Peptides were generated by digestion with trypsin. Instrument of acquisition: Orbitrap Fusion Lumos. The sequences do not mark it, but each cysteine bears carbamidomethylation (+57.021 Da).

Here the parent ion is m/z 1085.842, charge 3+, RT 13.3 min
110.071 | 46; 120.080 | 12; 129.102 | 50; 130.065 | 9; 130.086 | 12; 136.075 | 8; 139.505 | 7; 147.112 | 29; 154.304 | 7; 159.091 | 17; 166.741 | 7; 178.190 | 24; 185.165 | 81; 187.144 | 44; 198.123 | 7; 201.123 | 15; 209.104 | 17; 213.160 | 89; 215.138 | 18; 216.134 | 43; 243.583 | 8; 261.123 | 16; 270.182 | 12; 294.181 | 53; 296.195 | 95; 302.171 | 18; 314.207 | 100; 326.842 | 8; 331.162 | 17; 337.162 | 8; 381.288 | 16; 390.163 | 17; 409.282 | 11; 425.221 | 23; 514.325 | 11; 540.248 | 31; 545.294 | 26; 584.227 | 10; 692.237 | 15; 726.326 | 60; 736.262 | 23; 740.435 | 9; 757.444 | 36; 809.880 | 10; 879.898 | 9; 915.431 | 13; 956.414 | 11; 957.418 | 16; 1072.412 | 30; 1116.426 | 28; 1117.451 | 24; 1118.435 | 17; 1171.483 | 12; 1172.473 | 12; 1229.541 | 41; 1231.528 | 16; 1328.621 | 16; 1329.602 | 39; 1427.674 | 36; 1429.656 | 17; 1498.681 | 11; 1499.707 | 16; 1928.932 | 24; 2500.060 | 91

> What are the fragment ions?
147.112 y1 +K, 294.181 y2 +F, 425.221 y3 +M, 540.248 y4 +D, 726.326 y5 +W, 956.414 y7 +TE, 1229.541 y9 +IC, 1427.674 y11 +VV, 213.160 b2 +LV, 314.207 b3 +T, 514.325 b5 +IS, 757.444 b7 +KD, 129.102 y1-H2O, 130.086 y1-NH3, 809.880 y13-NH3^2+, 296.195 b3-H2O, 409.282 b4-H2O, 185.165 a2, 187.144 int. TI-CO, 198.123 int. SK-H2O, 201.123 int. VT, 209.104 int. AH, 215.138 int. TI, 216.134 int. SK, 261.123 int. PY, 270.182 int. AVV, 302.171 int. TIS, 331.162 int. SKD, 337.162 int. GAHA, 390.163 int. PYE, 736.262 int. PYEACD, 110.071 Imm-H, 120.080 Imm-F, 136.075 Imm-Y, 159.091 Imm-W

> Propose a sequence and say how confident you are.
LVTISKDPYEACDGAHAVVICTEWDMFK
Conf.: 0.99

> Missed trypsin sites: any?
Yes, 1; the enzyme did not cut after K6.

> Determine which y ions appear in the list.
y1, y2, y3, y4, y5, y7, y9 and y11.

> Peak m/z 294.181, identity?
m/z 294.181 is assigned as y2, that is, the last 2 residues (FK), charge 1+.